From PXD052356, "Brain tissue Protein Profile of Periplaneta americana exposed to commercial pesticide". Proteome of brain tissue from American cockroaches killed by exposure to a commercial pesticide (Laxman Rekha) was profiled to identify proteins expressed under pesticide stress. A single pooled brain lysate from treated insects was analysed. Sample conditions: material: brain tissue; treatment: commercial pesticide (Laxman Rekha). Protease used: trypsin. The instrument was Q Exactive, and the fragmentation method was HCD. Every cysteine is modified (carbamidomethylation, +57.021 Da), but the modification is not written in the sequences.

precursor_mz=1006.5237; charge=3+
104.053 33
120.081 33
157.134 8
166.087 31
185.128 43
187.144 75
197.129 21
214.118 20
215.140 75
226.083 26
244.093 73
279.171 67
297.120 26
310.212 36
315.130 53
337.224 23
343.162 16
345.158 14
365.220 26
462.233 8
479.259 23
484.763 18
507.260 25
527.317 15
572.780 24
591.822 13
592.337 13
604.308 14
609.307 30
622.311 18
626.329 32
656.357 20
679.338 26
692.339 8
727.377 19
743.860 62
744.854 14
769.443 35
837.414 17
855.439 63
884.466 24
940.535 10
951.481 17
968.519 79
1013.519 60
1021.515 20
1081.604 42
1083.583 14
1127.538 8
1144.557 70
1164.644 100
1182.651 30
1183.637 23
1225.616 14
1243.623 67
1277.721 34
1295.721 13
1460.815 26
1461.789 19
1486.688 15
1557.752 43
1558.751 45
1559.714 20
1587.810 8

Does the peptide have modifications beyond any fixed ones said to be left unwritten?
No reportable modification.

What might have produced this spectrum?
1. LAVDKELDEMVNEAPGPINFTQLLTLF | secure, 99%

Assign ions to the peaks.
- 104.053: imm. M
- 120.081: imm. F
- 157.134: a2
- 166.087: y1
- 185.128: b2
- 279.171: y2
- 297.120: int. NEA-H2O
- 315.130: int. NEA
- 343.162: int. VNE
- 345.158: int. MVN
- 365.220: int. PGPI
- 479.259: int. PGPIN
- 507.260: b9^2+
- 527.317: b5
- 572.780: b10^2+
- 622.311: b11^2+
- 626.329: int. PGPINF
- 656.357: b6
- 679.338: b12^2+
- 743.860: b13^2+
- 769.443: b7
- 884.466: b8
- 1013.519: b9
- 1127.538: b10-NH3
- 1144.557: b10
- 1225.616: b11-H2O
- 1243.623: b11
- 1460.815: y13
- 1486.688: b13
- 1557.752: b14
- 1558.751: b14 13C

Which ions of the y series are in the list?
y1, y2 and y13.

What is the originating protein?
Putative Per a 8 allergen variant (A0A2P0XIZ1), residues 95 to 121; the same sequence is also encoded elsewhere (other genes: 3).

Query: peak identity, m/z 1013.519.
Assignment for m/z 1013.519: b9, i.e. the first 9 residues (LAVDKELDE), charge 1+.